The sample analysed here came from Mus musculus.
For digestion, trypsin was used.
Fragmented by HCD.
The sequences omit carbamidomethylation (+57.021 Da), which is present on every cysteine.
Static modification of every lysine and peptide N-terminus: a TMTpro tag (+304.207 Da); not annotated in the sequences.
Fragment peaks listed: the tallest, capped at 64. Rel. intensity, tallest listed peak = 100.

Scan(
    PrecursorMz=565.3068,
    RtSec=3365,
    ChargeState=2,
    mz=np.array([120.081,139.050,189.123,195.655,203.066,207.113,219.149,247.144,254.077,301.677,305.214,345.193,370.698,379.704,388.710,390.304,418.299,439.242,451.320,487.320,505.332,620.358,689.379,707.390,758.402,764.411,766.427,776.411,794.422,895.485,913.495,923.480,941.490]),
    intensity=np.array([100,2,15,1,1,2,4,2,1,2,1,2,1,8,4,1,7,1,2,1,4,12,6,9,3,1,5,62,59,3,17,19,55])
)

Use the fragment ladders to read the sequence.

Precursor record: m/z 565.3068 | charge 2+ | neutral mass 1128.599 Da.

b series from the N-terminal end, starting value H+ (1.007):
b1 418.299: +417.292 = L/I with the terminal +304.21
b2 505.332: +87.033 = S
b3 620.358: +115.026 = D
b4 707.390: +87.032 = S
b5 794.422: +87.032 = S
b6 941.490: +147.068 = F
Mass difference, last b ion to MH+ minus H2O: 170.11 = possibly A + V, or G + L/I

The steps fix LSDSSF{170.11}, where a mass stands for residues that they leave open. Any L could be I.

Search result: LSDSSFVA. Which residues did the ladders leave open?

VA accounts for the 170.11 gap (calc. 170.106).
Peptide mass: 1128.599 Da (calculated).

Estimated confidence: 99%
Peak labels:
imm(F): 120.081
y2: 189.123
internal-SD: 203.066
internal-FV-CO: 219.149
internal-FV: 247.144
tag ion: 305.214
a1: 390.304
b1: 418.299
b2-H2O: 487.320
b2: 505.332
b3: 620.358
b4-H2O: 689.379
b4: 707.390
a5: 766.427
b5-H2O: 776.411
b5: 794.422
a6: 913.495
b6-H2O: 923.480
b6: 941.490